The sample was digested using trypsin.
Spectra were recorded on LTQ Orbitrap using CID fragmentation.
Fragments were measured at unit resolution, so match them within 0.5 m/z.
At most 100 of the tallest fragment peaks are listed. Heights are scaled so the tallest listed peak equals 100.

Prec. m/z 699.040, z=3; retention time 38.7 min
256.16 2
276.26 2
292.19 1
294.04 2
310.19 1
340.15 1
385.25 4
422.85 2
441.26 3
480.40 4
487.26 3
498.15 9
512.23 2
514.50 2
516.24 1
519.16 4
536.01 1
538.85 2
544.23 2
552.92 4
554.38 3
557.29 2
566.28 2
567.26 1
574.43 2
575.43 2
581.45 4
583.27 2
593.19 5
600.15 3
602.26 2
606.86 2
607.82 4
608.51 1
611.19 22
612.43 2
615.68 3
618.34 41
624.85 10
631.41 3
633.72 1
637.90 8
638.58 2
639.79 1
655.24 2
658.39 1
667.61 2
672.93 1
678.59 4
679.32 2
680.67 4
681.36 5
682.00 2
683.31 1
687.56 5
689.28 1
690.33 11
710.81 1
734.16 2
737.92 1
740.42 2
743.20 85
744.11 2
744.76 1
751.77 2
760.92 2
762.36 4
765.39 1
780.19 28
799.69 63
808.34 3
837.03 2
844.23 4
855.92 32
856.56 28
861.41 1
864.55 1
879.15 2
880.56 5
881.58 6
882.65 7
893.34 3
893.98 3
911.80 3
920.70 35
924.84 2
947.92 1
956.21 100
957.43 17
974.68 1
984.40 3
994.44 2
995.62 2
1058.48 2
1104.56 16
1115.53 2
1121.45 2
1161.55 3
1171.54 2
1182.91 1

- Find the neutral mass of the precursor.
  The calculation (m/z − 1.00728) × 3 returns 2094.098 Da.

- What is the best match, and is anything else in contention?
  ALAEILPM[+15.9949]QKEDFIGIYK (near certain)

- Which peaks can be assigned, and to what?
  385.25 (b4) | 498.15 (b5) | 611.19 (b6) | 690.33 (b7-H2O) | 740.42 (y6) | 743.20 (y12++) | 799.69 (y13++) | 808.34 (b14++) | 837.03 (b15++) | 855.92 (y14++) | 893.34 (b16++) | 920.70 (y15++) | 956.21 (y16++) | 984.40 (y8)

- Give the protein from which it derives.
  Pyruvate, phosphate dikinase (ppdK_1, A0A1F2PIZ1, Acetobacterium wieringae), residues 590 to 607; number of other genes with the same peptide: 1.